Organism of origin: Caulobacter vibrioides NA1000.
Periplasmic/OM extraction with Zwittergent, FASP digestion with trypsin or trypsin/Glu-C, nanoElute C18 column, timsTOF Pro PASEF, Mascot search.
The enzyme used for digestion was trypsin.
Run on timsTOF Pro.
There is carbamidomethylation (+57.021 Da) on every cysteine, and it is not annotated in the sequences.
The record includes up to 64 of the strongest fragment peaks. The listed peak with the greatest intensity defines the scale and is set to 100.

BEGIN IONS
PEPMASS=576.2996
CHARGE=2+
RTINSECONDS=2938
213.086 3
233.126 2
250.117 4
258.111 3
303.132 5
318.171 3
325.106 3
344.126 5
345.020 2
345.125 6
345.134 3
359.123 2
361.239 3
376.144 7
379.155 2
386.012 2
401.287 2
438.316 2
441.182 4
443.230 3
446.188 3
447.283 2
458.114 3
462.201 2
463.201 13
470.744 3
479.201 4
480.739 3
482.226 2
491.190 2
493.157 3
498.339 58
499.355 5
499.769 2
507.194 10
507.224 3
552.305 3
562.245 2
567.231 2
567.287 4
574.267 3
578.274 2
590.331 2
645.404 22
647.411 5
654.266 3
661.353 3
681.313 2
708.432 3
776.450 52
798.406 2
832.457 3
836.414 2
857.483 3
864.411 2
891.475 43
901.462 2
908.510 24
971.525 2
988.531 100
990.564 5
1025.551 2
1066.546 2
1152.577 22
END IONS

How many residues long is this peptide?
Residue count: 9.

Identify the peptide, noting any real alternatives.
YPDMFPLIR
Match confidence: high
Also possible: none in contention

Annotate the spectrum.
988.531 [y(8)] | 498.339 [y(4)] | 776.450 [y(6)] | 891.475 [y(7)] | 645.404 [y(5)] | 507.194 [b(4)] | 376.144 [b(3)] | 344.126 [int PDM] | 567.287 [precursor-18^2] | 654.266 [b(5)] | 213.086 [int PD] | 401.287 [y(3)] | 864.411 [b(7)] | 233.126 [a(2)]

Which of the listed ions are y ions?
y3, y4, y5, y6, y7 and y8.

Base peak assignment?
The signal at m/z 988.531 is annotated y(8): the last 8 residues (PDMFPLIR), charge 1+.

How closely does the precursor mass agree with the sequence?
Theory gives m/z 576.2995; the error is then +0.1 ppm.

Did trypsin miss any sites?
Zero.